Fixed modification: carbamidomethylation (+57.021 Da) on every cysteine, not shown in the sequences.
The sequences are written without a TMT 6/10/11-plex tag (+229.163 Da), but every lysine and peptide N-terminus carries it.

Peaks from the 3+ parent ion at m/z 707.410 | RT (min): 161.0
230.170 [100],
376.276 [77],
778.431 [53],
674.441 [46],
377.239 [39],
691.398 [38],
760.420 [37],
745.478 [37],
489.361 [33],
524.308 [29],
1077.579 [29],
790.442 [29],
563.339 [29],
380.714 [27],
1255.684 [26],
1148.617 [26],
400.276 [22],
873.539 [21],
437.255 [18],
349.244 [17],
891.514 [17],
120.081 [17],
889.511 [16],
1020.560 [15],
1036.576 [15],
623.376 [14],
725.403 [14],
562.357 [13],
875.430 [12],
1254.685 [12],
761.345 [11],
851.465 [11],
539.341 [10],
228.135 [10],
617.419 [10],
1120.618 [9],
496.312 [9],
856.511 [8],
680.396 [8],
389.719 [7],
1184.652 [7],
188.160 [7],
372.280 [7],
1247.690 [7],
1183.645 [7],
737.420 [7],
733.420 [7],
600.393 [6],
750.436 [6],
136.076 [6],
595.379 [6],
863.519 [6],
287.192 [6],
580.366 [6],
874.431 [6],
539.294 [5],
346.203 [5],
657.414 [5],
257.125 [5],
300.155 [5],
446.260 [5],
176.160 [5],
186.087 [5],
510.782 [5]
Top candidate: GIYQSLEGAVQAGQLK
Est. probability: 99%
Modifications: only the fixed ones; Molecular formula: C89[13C]8H160N22[15N]2O28; Explained intensity: 61%; Backbone bonds with an ion: 15 of 15; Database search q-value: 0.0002; From protein: Plectin (PLEC, Q15149); Observed mass: 2119.208 Da; Order taken from the database: none
Peaks accounted for:
| m/z | ion |
|---|---|
| 136.08 | imm Y |
| 186.09 | internal-GQ |
| 228.14 | internal-VQ |
| 230.17 | tag ion |
| 257.13 | internal-QAG |
| 287.19 | b1 |
| 300.16 | internal-LEG |
| 372.28 | a2 |
| 376.28 | y1 |
| 400.28 | b2 |
| 489.36 | y2 |
| 563.34 | b3 |
| 600.39 | y3-NH3 |
| 617.42 | y3 |
| 657.41 | y4-NH3 |
| 674.44 | y4 |
| 691.40 | b4 |
| 745.48 | y5 |
| 750.44 | a5 |
| 760.42 | b5-H2O |
| 778.43 | b5 |
| 856.51 | y6-NH3 |
| 863.52 | a6 |
| 873.54 | y6 |
| 891.51 | b6 |
| 1020.56 | b7 |
| 1077.58 | b8 |
| 1120.62 | a9 |
| 1148.62 | b9 |
| 1247.69 | b10 |

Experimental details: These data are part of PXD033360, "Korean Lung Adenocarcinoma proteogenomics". The sample was obtained from Homo sapiens. Conditions of this sample: material: lung tissue; clinical group: never-smoker lung adenocarcinoma without EGFR or ALK alteration; extract: tryptic peptides, high-pH reversed-phase fraction, global proteome; fraction: 10. The digest was prepared with trypsin. Fragmentation was carried out by HCD, with Q Exactive as the instrument.